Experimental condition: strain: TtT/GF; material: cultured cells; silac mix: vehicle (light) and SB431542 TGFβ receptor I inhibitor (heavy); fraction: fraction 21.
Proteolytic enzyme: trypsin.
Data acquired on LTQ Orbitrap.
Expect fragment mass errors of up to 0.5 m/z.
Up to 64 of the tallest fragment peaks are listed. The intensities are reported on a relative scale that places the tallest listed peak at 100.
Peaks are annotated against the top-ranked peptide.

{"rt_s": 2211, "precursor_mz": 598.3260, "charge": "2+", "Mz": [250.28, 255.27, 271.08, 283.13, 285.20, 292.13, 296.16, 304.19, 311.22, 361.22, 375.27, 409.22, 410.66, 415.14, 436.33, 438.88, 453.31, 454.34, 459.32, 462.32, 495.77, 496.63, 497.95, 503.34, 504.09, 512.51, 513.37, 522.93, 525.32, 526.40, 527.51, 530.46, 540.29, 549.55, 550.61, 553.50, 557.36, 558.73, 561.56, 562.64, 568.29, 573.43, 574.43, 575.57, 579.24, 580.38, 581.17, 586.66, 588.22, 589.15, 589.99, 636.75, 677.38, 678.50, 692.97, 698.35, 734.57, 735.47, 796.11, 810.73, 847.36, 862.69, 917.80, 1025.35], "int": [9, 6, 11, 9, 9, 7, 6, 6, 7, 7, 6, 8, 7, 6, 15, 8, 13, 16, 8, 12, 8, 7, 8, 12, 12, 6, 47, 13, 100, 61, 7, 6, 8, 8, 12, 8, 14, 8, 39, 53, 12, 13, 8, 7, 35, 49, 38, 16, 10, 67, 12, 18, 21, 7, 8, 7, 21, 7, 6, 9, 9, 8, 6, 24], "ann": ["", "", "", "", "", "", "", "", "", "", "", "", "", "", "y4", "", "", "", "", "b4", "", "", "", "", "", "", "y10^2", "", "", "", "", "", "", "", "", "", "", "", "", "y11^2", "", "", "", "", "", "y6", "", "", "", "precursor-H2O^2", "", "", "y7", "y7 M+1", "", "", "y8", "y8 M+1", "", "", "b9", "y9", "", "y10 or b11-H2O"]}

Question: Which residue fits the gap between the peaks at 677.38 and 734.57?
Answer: That is a gap of 57.19, so it matches glycine (G) (residue mass 57.02).

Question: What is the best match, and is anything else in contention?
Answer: AVYQGPGSSPVK(+6) (prob. 99%)

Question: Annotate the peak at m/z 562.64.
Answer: It is y11^2 at m/z 562.64: the last 11 residues (VYQGPGSSPVK), charge 2+.

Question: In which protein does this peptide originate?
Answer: Catechol O-methyltransferase (Comt, O88587), residues 253 to 264.

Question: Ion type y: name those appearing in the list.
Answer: y4, y6, y7, y8, y9, y10 and y11.